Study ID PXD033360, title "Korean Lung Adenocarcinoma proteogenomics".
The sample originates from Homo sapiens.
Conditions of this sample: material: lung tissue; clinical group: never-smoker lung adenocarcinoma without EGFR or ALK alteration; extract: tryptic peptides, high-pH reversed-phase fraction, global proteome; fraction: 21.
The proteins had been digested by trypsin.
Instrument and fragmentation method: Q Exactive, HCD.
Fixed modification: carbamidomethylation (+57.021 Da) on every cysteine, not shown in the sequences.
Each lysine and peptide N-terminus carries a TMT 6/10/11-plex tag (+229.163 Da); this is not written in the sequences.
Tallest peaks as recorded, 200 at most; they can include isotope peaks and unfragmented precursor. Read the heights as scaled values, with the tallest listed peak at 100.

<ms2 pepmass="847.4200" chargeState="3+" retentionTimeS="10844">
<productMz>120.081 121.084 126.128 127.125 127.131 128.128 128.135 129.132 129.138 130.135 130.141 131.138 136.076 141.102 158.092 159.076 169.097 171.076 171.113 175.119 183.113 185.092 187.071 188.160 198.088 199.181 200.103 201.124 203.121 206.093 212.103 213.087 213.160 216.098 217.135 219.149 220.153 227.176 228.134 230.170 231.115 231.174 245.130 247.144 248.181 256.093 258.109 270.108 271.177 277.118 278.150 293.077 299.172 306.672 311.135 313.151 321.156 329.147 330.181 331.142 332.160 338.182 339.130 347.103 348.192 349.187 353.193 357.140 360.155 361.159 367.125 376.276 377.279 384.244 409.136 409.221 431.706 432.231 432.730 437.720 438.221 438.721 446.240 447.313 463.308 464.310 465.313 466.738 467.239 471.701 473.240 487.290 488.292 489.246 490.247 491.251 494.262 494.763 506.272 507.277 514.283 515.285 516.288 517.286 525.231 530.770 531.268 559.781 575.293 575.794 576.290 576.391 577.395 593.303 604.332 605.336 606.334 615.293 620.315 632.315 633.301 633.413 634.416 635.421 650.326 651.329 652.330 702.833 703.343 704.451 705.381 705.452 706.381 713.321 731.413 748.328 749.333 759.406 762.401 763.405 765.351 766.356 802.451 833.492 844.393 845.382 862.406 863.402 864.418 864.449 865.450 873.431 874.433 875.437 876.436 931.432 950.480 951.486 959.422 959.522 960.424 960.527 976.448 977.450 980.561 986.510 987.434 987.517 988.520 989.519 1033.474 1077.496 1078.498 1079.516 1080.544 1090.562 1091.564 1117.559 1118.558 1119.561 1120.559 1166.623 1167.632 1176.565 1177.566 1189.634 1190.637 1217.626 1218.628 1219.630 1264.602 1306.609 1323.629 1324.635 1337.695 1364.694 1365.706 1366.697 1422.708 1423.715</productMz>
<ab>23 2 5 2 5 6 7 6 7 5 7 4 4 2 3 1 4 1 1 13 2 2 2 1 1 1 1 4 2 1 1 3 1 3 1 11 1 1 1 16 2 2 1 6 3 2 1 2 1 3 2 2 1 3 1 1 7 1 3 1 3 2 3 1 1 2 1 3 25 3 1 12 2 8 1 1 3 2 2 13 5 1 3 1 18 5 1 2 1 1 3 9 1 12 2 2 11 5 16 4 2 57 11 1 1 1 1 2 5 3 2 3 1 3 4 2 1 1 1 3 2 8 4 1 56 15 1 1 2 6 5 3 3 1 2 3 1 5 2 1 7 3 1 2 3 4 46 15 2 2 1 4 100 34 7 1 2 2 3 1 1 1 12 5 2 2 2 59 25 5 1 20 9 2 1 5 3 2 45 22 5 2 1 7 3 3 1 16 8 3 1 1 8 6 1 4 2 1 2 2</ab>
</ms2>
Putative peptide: PGMPFDLMVFVTNPDGSPAYR, very strong, 99%
PTMs: only the fixed ones
Chemical formula: C113[13C]4H175N26[15N]O32S2
Theoretical neutral mass: 2539.2442 Da
Intensity explained: 80%
Protein: Complement C3 (C3, P01024)
Location: 366-386
Residues the ladder does not order: P1-G2, P4-F5
Matched peaks:
120.081 Imm-F
121.084 Imm-F M+1
126.128 tag reporter
127.125 tag reporter
127.131 tag reporter
128.128 tag reporter
128.135 tag reporter
129.132 tag reporter
129.138 tag reporter
130.135 tag reporter
130.141 tag reporter
131.138 tag reporter
136.076 Imm-Y
141.102 internal-PA-28
158.092 y1-17
169.097 internal-PA
175.119 y1
183.113 internal-VT-18
185.092 internal-SP
198.088 internal-TN-18
201.124 internal-VT
203.121 internal-MV-28
212.103 internal-NP
213.087 internal-PD
216.098 internal-TN
219.149 internal-VF-28
220.153 internal-VF-28 M+1
230.170 tag ion
231.115 internal-MV
231.174 tag ion M+1
245.130 y4-17^2
247.144 internal-VF
270.108 internal-PDG
313.151 internal-TNP
321.156 y2-17
330.181 internal-FVT-18
332.160 internal-PAY
338.182 y2
348.192 internal-FVT
357.140 internal-PDGS
360.155 internal-PFD
361.159 internal-PFD M+1
384.244 b2
409.221 y3
431.706 y8^2
473.240 internal-PFDL
487.290 a3
488.292 a3 M+1
489.246 y4-17
490.247 y4-17 M+1
506.272 y4
507.277 y4 M+1
515.285 b3
516.288 b3 M+1
517.286 b3 M+2
525.231 internal-PDGSPA
575.293 y5-18
593.303 y5
632.315 y6-18
633.301 y6-17
650.326 y6
651.329 y6 M+1
652.330 y6 M+2
703.343 y13-17^2
731.413 a5
748.328 y7-17
749.333 y7-17 M+1
759.406 b5
765.351 y7
766.356 y7 M+1
844.393 y8-18
845.382 y8-17
862.406 y8
863.402 y8 M+1
874.433 b6
875.437 b6 M+1
876.436 b6 M+2
959.422 y9-17
959.522 a7
960.424 y9-17 M+1
960.527 a7 M+1
976.448 y9
977.450 y9 M+1
987.517 b7
988.520 b7 M+1
989.519 b7 M+2
1077.496 y10
1078.498 y10 M+1
1090.562 a8
1091.564 a8 M+1
1118.558 b8
1119.561 b8 M+1
1120.559 b8 M+2
1176.565 y11
1177.566 y11 M+1
1189.634 a9
1190.637 a9 M+1
1217.626 b9
1218.628 b9 M+1
1219.630 b9 M+2
1306.609 y12-17
1323.629 y12
1324.635 y12 M+1
1364.694 b10
1365.706 b10 M+1
1422.708 y13
1423.715 y13 M+1